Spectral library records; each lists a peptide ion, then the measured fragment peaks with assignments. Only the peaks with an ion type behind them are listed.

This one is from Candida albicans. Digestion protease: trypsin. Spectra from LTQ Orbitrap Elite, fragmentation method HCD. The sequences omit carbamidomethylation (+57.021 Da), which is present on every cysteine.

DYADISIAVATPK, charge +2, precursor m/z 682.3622
129.103 26 y1-H2O
130.087 14 y1-NH3
136.076 39 Imm-Y
147.114 27 y1
226.156 10 y2-H2O
244.167 42 y2
251.104 100 a2
272.161 7 int SIA
279.099 39 b2
341.220 4 y7-H2O^2+
345.216 11 y3
350.137 13 b3
398.245 5 y4-H2O
416.252 4 y4
465.164 12 b4
515.325 5 y5
586.362 8 y6
699.443 5 y7
786.478 19 y8
899.560 6 y9
1014.589 7 y10
1085.633 8 y11
Probability: 0.99

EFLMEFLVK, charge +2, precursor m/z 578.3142
102.056 16 a1
104.054 11 Imm-M
120.082 100 Imm-F
129.103 25 y1-H2O
130.087 14 y1-NH3
147.114 22 y1
185.166 6 int LV-CO
213.161 5 int LV
217.138 7 int LM-CO
228.172 2 y2-H2O
229.156 3 y2-NH3
233.096 3 int ME-CO
233.167 7 int FL-CO
245.133 4 int LM
246.183 15 y2
249.125 46 a2
259.110 8 b2-H2O
261.092 16 int ME
261.161 8 int FL
277.120 20 b2
359.267 7 y3
372.193 13 b3-H2O
374.177 4 int LME
390.205 11 b3
408.161 17 int MEF
489.276 2 int EFLV
493.253 6 a4
506.338 11 y4
521.246 9 b4
617.366 3 y5-H2O
635.383 15 y5
766.424 23 y6
879.507 13 y7
Probability: 0.99

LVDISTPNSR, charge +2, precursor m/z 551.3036
112.088 5 Imm-R-NH3
158.094 7 y1-NH3
175.120 44 y1
185.166 100 a2
213.161 35 b2
328.189 35 b3
456.224 8 y4-NH3
473.250 17 y4
574.299 10 y5
661.329 53 y6
774.413 23 y7
889.443 69 y8
Probability: 0.99

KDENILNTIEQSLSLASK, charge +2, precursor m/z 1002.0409
101.072 22 Imm-Q
129.103 100 y1-H2O
130.087 32 y1-NH3
147.114 57 y1
216.136 17 a2
226.120 30 b2-H2O
227.104 39 b2-NH3
234.146 97 y2
244.131 32 b2
305.184 80 y3
373.175 30 b3
418.268 42 y4
470.189 44 b4-NH3
487.220 20 b4
505.302 68 y5
572.310 53 a5
583.278 39 b5-NH3
600.302 72 b5
637.335 57 y12-NH3^2+
684.347 16 b12-H2O^2+
684.849 18 b12-H2O^2+ isotope
705.418 27 y7
713.388 58 b6
827.435 28 b7
928.478 18 b8
962.525 55 y9
993.035 19 precursor-H2O^2+
993.529 43 precursor-NH3^2+
1041.567 25 b9
1075.607 24 y10
1076.607 25 y10 isotope
1170.607 17 b10
1171.619 18 b10 isotope
1176.651 44 y11
1290.697 72 y12
1385.710 18 b12
1403.781 69 y13
Probability: 0.99

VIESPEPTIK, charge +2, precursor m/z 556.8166
102.056 10 Imm-E
129.103 45 y1-H2O
130.087 26 y1-NH3
147.114 48 y1
185.166 100 a2
213.161 36 b2
260.198 11 y2
342.702 6 y6^2+
440.291 5 y4-H2O
458.300 32 y4
684.396 22 y6
771.430 19 y7
853.428 8 b8
882.464 15 y8-H2O
900.473 34 y8
Probability: 0.99